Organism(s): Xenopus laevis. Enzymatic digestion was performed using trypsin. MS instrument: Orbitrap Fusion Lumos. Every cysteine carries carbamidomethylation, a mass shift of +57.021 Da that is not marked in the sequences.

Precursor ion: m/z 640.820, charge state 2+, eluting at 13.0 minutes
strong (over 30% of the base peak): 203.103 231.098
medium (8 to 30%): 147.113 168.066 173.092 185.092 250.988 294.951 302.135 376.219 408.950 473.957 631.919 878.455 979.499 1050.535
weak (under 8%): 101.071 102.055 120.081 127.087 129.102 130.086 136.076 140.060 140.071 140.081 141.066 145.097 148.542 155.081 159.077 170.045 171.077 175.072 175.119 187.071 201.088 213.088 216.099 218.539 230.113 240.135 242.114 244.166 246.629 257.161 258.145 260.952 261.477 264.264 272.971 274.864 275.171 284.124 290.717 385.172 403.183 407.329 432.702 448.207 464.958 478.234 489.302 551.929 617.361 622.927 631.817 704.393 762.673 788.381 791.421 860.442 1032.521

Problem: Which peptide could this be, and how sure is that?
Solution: TEATSSSQLTQK (prob. 99%)

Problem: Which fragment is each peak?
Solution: Q immonium = 101.071, E immonium = 102.055, y1-H2O = 129.102, y1-NH3 = 130.086, int AT-CO = 145.097, y1 = 147.113, int AT-H2O = 155.081, int AT = 173.092, int SS = 175.072, int EA = 201.088, a2 = 203.103, b2-H2O = 213.088, int SQ = 216.099, int TQ = 230.113, b2 = 231.098, y2-H2O = 257.161, y2-NH3 = 258.145, y2 = 275.171, b3-H2O = 284.124, b3 = 302.135, y3 = 376.219, b4-H2O = 385.172, b4 = 403.183, y4 = 489.302, y5 = 617.361, parent-H2O++ = 631.817, y6 = 704.393, y7 = 791.421, y8-H2O = 860.442, y8 = 878.455, y9 = 979.499, y10-H2O = 1032.521, y10 = 1050.535

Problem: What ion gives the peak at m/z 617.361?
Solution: The peak at m/z 617.361 is y5: the last 5 residues (QLTQK), charge 1+.